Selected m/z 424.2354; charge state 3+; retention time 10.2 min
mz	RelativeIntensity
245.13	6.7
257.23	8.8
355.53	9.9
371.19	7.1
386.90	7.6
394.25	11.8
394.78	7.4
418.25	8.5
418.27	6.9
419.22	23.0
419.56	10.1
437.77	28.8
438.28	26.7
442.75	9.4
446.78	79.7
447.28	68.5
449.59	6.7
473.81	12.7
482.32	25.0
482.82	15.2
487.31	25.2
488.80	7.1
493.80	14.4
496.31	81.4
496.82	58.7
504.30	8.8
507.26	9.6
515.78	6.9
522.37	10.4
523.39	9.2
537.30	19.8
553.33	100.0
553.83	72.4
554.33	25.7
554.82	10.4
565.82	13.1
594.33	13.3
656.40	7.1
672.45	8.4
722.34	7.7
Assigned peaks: b2 (257.23), b7-18^2 (394.25), prec-18^3 (418.25), b8-18^2 (437.77), b8^2 (446.78), b9-18^2 (487.31), b9^2 (496.31), b4-18 (504.30), b4 (522.37), y5 (537.30), b10^2 (553.33)
Putative IDs:
  KKKHPDASVNF [99%]
Precursor error: +1.1 ppm; Cleavages seen: 6 of 10; Species: Homo sapiens; Cleavage: one end was not made by the enzyme

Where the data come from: The sample was taken from Homo sapiens. Retina homogenised, reduced/alkylated, in-solution digestion with trypsin, chymotrypsin or LysC+AspN; Evosep One C18 (30 samples/day), timsTOF Pro 2, positive mode dda-PASEF. Sample conditions: material: neural retina; clinical group: healthy (no visual impairment). Protein cleavage by chymotrypsin. Spectrometer: timsTOF Pro 2. Expect fragment mass errors of up to 0.5 m/z.